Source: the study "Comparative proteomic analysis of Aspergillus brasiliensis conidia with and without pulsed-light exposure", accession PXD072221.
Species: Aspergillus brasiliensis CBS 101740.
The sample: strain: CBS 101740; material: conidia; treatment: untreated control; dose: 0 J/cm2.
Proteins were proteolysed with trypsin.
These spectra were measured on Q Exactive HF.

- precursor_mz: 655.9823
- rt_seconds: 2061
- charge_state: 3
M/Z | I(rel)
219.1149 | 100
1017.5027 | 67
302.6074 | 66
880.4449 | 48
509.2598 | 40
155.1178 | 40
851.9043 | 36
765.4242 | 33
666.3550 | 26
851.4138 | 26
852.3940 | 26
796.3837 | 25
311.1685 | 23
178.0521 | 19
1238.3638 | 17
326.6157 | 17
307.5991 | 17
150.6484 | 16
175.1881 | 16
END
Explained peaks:
y5	666.3550
y6	765.4242
y7	880.4449
y8	1017.5027
y8++	509.2598
y14++	796.3837
y15-H2O++	851.4138
y15-NH3++	851.9043
b3-CH4SO	311.1685
a2	219.1149
Plausible peptides: {"M(ox)VQSDTASIHDVTVQYR": 0.90}
Modified residues: oxidation on M1; Molecular formula: C82H132N24O30S; Monoisotopic mass: 1964.9262 Da; Precursor mass error: -0.6 ppm; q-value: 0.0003; Taxon: Aspergillus brasiliensis; Measured neutral mass: 1964.925 Da; Order taken from the database: M1-Q3, S4-I9, T13-R17